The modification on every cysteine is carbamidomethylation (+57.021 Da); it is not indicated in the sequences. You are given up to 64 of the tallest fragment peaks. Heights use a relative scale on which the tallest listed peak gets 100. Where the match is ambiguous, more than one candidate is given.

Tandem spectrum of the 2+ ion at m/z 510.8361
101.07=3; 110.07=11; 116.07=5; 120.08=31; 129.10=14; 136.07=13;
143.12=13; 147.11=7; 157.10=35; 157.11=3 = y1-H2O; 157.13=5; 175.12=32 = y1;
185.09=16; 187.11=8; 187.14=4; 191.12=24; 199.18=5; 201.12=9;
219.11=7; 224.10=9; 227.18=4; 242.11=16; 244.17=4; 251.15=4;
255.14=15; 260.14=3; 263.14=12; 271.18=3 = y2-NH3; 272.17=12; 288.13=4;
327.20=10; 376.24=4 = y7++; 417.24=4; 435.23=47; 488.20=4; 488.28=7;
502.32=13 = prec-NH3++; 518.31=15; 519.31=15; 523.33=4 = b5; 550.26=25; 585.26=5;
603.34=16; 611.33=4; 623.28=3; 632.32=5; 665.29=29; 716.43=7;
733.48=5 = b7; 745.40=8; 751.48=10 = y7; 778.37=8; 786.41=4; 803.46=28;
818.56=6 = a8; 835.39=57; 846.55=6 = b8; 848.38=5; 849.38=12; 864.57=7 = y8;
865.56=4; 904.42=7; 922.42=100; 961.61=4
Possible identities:
- RLPVGPLLR: very likely
Mods: none | Intensity explained: 12% | Cleavages seen: 5 of 8 | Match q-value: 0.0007 | Species: Homo sapiens | Measured neutral mass: 1019.658 Da | Order not shown by the fragments: P3-G5, P6-L7

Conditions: The biological material was derived from Homo sapiens. Sample details: material: retinal pigment epithelium, organelle-enriched fraction; clinical group: no AMD (Minnesota Grading System stage 1). Digestion of the proteins employed trypsin. Acquired on Orbitrap Fusion Lumos.